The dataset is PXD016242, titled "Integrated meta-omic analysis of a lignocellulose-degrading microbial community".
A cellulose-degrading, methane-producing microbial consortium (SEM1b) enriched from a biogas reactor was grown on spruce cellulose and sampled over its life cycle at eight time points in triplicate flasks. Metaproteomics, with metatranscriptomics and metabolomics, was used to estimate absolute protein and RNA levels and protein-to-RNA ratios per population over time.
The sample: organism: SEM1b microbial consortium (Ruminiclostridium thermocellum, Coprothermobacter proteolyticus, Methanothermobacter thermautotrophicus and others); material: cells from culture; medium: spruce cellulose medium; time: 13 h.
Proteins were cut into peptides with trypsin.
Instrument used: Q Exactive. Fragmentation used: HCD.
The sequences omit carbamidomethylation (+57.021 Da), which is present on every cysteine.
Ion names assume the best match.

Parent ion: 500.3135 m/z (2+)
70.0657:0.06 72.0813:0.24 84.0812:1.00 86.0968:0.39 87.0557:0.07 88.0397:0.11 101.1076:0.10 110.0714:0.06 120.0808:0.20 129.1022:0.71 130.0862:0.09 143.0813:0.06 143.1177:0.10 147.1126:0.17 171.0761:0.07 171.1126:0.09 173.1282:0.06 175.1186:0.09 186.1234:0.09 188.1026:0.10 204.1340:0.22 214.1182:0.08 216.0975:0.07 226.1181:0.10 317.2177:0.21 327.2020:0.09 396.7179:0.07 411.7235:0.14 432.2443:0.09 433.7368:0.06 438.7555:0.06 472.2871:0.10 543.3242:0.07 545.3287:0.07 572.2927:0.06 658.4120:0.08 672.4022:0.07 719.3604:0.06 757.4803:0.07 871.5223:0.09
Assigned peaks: 147.1126 = y1; 204.1340 = y2; 317.2177 = y3; 432.2443 = y4; 545.3287 = y5; 658.4120 = y6; 757.4803 = y7; 871.5223 = y8; 129.1022 = y1-H2O; 130.0862 = y1-NH3; 186.1234 = y2-H2O; 226.1181 = b2-NH3; 101.1076 = a1; 327.2020 = internal NVI; 72.0813 = V immonium; 84.0812 = K-NH3 immonium; 86.0968 = L/I immonium; 87.0557 = N immonium; 88.0397 = D immonium
Hits:
* KNVIIDLGK - 99%
Intensity explained: 70%
Precursor neutral mass: 998.612 Da
Order not shown by the fragments: none